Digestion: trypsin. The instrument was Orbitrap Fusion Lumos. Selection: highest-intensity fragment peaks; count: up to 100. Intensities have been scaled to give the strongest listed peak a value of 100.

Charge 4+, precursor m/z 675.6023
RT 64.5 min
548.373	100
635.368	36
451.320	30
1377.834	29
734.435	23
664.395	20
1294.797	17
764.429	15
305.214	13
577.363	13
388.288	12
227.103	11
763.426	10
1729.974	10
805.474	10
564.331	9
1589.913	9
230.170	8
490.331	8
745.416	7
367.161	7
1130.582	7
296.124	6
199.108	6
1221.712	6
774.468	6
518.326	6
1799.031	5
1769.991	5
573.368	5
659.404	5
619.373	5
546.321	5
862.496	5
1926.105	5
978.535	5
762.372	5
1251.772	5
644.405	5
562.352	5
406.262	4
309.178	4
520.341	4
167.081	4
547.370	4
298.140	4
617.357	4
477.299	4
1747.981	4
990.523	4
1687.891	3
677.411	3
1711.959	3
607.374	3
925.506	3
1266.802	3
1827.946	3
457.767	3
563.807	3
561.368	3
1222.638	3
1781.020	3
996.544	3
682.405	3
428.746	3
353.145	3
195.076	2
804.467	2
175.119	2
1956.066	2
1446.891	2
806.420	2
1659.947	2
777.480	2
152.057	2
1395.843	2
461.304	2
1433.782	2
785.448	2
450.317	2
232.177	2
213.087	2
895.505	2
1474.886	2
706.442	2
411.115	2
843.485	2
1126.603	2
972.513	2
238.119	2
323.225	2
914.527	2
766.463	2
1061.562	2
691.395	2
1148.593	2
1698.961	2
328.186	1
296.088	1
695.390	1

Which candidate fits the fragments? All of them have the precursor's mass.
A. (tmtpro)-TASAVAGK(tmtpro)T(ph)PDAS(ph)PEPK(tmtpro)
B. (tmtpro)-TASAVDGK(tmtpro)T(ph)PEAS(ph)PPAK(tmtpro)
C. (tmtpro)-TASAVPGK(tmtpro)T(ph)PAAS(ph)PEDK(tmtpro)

A, namely (tmtpro)-TASAVAGK(tmtpro)T(ph)PDAS(ph)PEPK(tmtpro). The b and y ions that match come to 13 for A, 6 for B and 7 for C.

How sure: 99%
Explained peaks:
  199.11 int(PE-CO)
  213.09 int(PD)
  227.10 int(PE)
  305.21 cleaved tag
  406.26 b1
  451.32 y1
  457.77 y6-H3PO4++
  477.30 b2
  490.33 int(GK(tmtpro))
  546.32 b3-H2O
  548.37 y2
  561.37 int(AGK(tmtpro))
  563.81 y8-H3PO4++
  564.33 b3
  607.37 a4
  617.36 b4-H2O
  635.37 b4
  659.40 y3-H2O
  677.41 y3
  706.44 a5
  734.44 b5
  774.47 y4
  777.48 a6
  805.47 b6
  843.49 y5-H3PO4
  862.50 b7
  914.53 y6-H3PO4
  1126.60 y8-H3PO4
  1266.80 a8
  1294.80 b8
  1377.83 b9-H3PO4
  1474.89 b10-H3PO4
  1589.91 b11-H3PO4
  1687.89 b11
  1827.95 b13-H3PO4